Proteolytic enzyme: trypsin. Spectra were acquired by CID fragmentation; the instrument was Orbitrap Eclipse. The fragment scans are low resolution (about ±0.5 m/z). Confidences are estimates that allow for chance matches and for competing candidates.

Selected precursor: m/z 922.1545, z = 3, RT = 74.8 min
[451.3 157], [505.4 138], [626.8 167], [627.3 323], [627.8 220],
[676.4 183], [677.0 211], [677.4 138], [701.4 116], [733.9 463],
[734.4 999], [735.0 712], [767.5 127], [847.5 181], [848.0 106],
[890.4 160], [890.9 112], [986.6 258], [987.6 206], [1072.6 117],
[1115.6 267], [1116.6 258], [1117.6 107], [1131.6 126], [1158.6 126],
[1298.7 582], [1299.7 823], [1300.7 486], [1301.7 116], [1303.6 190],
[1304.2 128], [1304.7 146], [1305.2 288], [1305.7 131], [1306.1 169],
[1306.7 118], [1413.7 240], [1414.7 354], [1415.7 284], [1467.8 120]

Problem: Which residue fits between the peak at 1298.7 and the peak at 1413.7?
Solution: The gap amounts to 115.0; the matching residue is aspartate (D) at residue mass 115.0.

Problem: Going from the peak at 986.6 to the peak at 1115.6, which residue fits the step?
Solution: Taking the difference yields 129.0, in agreement with glutamate (E), residue mass 129.0.

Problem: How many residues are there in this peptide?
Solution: Residue count: 20.

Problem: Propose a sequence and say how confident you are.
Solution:
1) [TMTpro]-SIPVVADEHVDPEFGTGC[Carbamidomethyl]VK[TMTpro] (0.99)

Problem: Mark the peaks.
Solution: y1+ = 451.3, b2+ = 505.4, b9++ = 627.3, b10++ = 676.4, b4+ = 701.4, b11++ = 733.9, y4+ = 767.5, y13++ = 890.4, b7+ = 986.6, b7+ M+1 = 987.6, y7+ = 1072.6, b8+ = 1115.6, y9+ = 1298.7, y10+ = 1413.7